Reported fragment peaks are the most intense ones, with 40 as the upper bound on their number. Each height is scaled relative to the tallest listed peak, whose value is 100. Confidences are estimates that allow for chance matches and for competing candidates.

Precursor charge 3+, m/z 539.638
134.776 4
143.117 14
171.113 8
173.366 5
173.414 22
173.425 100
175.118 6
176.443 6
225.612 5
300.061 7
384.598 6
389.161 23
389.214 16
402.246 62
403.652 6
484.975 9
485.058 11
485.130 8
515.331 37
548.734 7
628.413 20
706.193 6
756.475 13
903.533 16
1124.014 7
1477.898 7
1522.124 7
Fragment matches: {"175.118": "y1 +R", "402.246": "y4 +GGL", "515.331": "y5 +L", "628.413": "y6 +L", "756.475": "y7 +Q", "903.533": "y8 +F", "171.113": "b2 +GL", "143.117": "a2"}
Likeliest peptide: GLVEDTVFQLLGGLR
Confidence: very high
Alternative assignments: none found
Formula: C73H121N19O22; Bond coverage: 7 of 14; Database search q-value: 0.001; Species: Enterocloster citroniae; Precursor neutral mass: 1615.892 Da

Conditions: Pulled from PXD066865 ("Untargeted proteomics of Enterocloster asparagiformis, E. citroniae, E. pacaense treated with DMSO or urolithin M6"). Sample details: material: cell lysate; treatment: vehicle (DMSO); time: 4 h. The protease used was trypsin. What were the spectra measured on? Orbitrap Fusion.